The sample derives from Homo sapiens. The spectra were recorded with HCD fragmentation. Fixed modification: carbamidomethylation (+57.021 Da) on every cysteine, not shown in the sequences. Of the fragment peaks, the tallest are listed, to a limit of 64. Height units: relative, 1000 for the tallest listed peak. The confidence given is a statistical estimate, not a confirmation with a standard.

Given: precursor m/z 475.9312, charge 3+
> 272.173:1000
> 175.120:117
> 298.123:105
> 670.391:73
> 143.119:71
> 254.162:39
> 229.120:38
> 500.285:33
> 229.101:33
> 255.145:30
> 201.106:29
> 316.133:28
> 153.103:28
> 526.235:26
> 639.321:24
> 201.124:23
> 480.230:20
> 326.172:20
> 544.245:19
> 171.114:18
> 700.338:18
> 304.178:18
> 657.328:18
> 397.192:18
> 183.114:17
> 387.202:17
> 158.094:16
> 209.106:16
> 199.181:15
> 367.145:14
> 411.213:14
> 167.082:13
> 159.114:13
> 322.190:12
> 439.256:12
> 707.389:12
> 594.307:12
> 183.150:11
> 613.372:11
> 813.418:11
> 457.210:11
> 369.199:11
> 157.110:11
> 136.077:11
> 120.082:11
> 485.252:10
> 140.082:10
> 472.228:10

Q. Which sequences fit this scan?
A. IDIPMSVGIIDPR (99%)

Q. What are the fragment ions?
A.
- internal-GI-CO, 143.119
- y1-H2O, 157.110
- y1-NH3, 158.094
- internal-GI, 171.114
- y1, 175.120
- internal-PM-CO, 201.106
- a2, 201.124
- internal-PM, 229.101
- b2, 229.120
- y2-H2O, 254.162
- y2-NH3, 255.145
- y2, 272.173
- internal-PMS-H2O, 298.123
- internal-PMS, 316.133
- internal-DIP, 326.172
- y3, 387.202
- b4, 439.256
- internal-PMSVG, 472.228
- y4, 500.285
- y5, 613.372
- b6-H2O, 639.321
- b6, 657.328
- y6, 670.391
- b8, 813.418

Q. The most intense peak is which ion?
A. m/z 272.173: y2, the last 2 residues (PR), charge 1+.

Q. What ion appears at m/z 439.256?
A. m/z 439.256 is due to b4, that is, the first 4 residues (IDIP), charge 1+.